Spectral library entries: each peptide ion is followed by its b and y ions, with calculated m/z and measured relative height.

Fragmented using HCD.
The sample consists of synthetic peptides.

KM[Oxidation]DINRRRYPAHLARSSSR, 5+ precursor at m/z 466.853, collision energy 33
175.12 97 y_1+
262.15 8 y_2+
332.18 20 y_6++
349.18 13 y_3+
388.72 34 y_7++
391.16 28 b_3+
417.22 12 b_9+++
436.22 43 y_4+
457.25 85 y_8++
467.59 85 y_12+++
492.77 17 y_9++
518.94 27 b_12+++
519.62 39 y_13+++
541.30 100 y_10++
622.83 35 y_11++
625.33 35 b_9++

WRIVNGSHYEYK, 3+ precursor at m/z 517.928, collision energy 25
147.11 16 y_1+
310.18 44 y_2+
335.20 1 b_5++
343.19 1 b_2+
363.71 1 b_6++
370.17 9 y_5++
407.22 2 b_7++
413.69 3 y_6++
439.22 3 y_3+
442.20 4 y_7++
456.27 2 b_3+
475.75 16 b_8++
499.22 2 y_8++
548.76 1 y_9++
555.34 5 b_4+
557.28 12 b_9++
602.28 16 y_4+
605.30 3 y_10++
621.80 100 b_10++
669.38 3 b_5+
683.35 2 y_11++
703.34 17 b_11++
726.40 5 b_6+
739.34 10 y_5+
813.44 9 b_7+
826.37 1 y_6+
883.39 2 y_7+
950.50 2 b_8+
997.44 1 y_8+

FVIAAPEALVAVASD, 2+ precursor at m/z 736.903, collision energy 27
134.04 19 y_1+
221.08 96 y_2+
247.14 100 b_2+
292.11 54 y_3+
360.23 41 b_3+
391.18 18 y_4+
431.27 39 b_4+
462.22 18 y_5+
502.30 39 b_5+
561.29 8 y_6+
728.40 11 b_7+
799.43 24 b_8+
912.52 39 b_9+
971.50 25 y_10+
1011.59 24 b_10+
1042.54 5 y_11+
1082.62 48 b_11+
1181.69 11 b_12+

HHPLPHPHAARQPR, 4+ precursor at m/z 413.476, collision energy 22
275.13 45 b_2+
311.51 40 y_8+++
360.19 24 b_6++
389.55 48 y_10+++
418.24 5 y_7++
459.59 68 y_12+++
466.76 100 y_8++
485.26 13 b_4+
505.28 55 y_13+++
535.29 5 y_9++
582.31 7 b_5+
583.82 85 y_10++
640.36 6 y_11++
688.89 6 y_12++
719.37 4 b_6+

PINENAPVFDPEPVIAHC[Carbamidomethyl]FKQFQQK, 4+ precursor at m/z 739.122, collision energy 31
147.11 4 y_1+
211.14 5 b_2+
275.17 6 y_2+
325.19 8 b_3+
403.23 3 y_3+
454.23 11 b_4+
544.29 31 y_13+++
550.30 6 y_4+
557.28 2 y_8++
568.27 13 b_5+
619.65 21 y_15+++
625.81 5 y_9++
639.31 71 b_6+
658.00 3 y_16+++
661.33 10 y_10++
678.36 6 y_5+
717.87 18 y_11++
736.36 4 b_7+
740.04 1 y_18+++
759.38 1 b_20+++
767.40 6 y_12++
772.39 3 y_19+++
806.45 3 y_6+
815.93 100 y_13++
835.43 26 b_8+
880.45 7 y_14++
920.97 6 b_17++
928.98 57 y_15++
953.52 5 y_7+
982.50 3 b_9+
986.49 12 y_16++
1060.03 11 y_17++
1097.53 13 b_10+
1109.56 2 y_18++
1113.55 5 y_8+
1158.09 1 y_19++
1250.61 5 y_9+
1250.63 5 y_21++
1321.65 5 y_10+
1323.62 2 b_12+
1630.85 1 y_13+

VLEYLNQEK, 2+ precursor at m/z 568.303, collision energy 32
147.11 4 y_1+
213.16 60 b_2+
276.16 5 y_2+
316.17 2 y_5++
342.20 12 b_3+
397.71 2 y_6++
404.21 9 y_3+
505.27 2 b_4+
518.26 33 y_4+
518.77 2 y_8++
618.35 1 b_5+
631.34 30 y_5+
794.40 58 y_6+
923.45 100 y_7+
1036.53 21 y_8+

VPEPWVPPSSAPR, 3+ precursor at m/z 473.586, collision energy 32
172.11 2 y_3++
175.12 6 y_1+
197.13 7 b_2+
272.17 5 y_2+
307.67 24 y_6++
326.17 10 b_3+
356.19 94 y_7++
423.22 2 b_4+
430.24 7 y_4+
517.27 27 y_5+
609.30 44 b_5+
614.33 100 y_6+
708.37 47 b_6+
711.38 29 y_7+

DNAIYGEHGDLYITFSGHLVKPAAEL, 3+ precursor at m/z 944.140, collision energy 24
230.08 19 b_2+
301.11 82 b_3+
414.20 36 b_4+
489.29 12 y_9++
500.27 50 y_5+
561.32 8 y_11++
577.26 11 b_5+
628.37 25 y_6+
685.38 8 y_13++
727.43 24 y_7+
741.92 5 y_14++
763.33 8 b_7+
781.86 10 b_14++
840.52 18 y_8+
966.02 30 y_18++
977.58 6 y_9+
995.95 23 b_18++
1034.55 24 y_19++
1052.49 12 b_19++
1099.07 8 y_20++
1102.03 54 b_20++
1121.63 13 y_11+
1127.58 77 y_21++
1166.07 25 b_21++
1185.52 11 b_11+
1209.11 100 y_22++
1265.65 8 y_23++
1285.64 17 b_24++
1348.58 11 b_12+
1369.75 13 y_13+
1461.66 6 b_13+
1562.71 7 b_14+